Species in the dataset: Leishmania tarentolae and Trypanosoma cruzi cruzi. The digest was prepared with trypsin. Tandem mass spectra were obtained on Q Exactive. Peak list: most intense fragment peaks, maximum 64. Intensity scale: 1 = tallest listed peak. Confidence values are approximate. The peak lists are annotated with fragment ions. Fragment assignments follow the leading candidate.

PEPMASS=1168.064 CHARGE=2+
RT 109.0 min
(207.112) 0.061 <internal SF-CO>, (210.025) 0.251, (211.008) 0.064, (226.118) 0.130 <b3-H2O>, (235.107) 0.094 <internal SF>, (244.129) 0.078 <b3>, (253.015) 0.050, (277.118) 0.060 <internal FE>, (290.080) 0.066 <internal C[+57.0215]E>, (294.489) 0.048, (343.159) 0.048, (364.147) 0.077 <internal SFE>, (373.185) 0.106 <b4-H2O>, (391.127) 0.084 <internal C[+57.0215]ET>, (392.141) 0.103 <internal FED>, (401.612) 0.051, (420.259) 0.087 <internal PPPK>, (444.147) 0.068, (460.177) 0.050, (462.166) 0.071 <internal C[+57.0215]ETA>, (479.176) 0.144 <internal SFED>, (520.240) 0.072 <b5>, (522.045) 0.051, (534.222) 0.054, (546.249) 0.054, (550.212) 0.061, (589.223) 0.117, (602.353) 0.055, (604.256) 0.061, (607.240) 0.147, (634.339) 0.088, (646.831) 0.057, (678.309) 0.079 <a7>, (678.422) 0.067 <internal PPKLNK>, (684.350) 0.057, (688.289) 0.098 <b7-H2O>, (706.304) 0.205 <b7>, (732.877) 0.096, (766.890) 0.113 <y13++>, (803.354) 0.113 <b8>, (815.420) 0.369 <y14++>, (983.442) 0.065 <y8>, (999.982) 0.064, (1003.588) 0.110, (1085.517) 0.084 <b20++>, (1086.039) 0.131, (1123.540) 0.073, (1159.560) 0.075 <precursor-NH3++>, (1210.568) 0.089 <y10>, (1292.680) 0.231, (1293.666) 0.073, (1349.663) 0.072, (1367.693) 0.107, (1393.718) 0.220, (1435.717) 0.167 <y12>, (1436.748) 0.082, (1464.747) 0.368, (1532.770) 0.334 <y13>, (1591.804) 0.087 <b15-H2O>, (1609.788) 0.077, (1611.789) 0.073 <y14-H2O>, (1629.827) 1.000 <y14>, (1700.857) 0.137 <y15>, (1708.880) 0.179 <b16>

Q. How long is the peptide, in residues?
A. Number of residues: 21.

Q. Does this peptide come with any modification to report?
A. Affirmative: carbamidomethylation on C17.

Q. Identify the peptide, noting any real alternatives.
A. GVSFEDAPPPKLNKEVC[+57.0215]ETAF
Confidence: 99%
Alternative assignments: nothing close